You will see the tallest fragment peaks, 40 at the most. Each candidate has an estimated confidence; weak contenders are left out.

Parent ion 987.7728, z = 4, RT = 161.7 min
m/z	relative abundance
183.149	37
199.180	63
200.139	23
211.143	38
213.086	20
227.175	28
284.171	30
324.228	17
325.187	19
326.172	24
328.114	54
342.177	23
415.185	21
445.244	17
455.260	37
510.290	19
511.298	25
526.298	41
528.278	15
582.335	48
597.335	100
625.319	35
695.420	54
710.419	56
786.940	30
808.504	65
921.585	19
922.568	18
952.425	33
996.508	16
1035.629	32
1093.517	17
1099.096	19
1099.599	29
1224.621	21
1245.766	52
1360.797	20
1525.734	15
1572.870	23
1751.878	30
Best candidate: LIW(+31.99)TIAEHIDLEGLDPLLADDPDDPLNIIIANIHK
Probability correct: 0.40
Could also be: none found
Fragment matches: 183.149 is int(PL-CO), 199.180 is a2, 211.143 is int(PL), 213.086 is int(DP), 227.175 is b2, 284.171 is y2, 324.228 is int(PLL), 325.187 is int(PLN), 326.172 is int(LDP), 328.114 is int(DDP), 445.244 is b3, 510.290 is int(PLLAD), 511.298 is y4, 528.278 is b4-H2O, 582.335 is y5, 625.319 is y17 3+, 695.420 is y6, 786.940 is y14 2+, 808.504 is y7, 921.585 is y8, 996.508 is b8, 1035.629 is y9, 1099.096 is y20 2+, 1099.599 is y20 2+ 13C, 1224.621 is b10, 1245.766 is y11, 1360.797 is y12, 1572.870 is y14, 1751.878 is b15

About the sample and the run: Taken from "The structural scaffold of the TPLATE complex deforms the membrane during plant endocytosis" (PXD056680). The sample was taken from Arabidopsis thaliana. The peptides come from proteins digested with trypsin.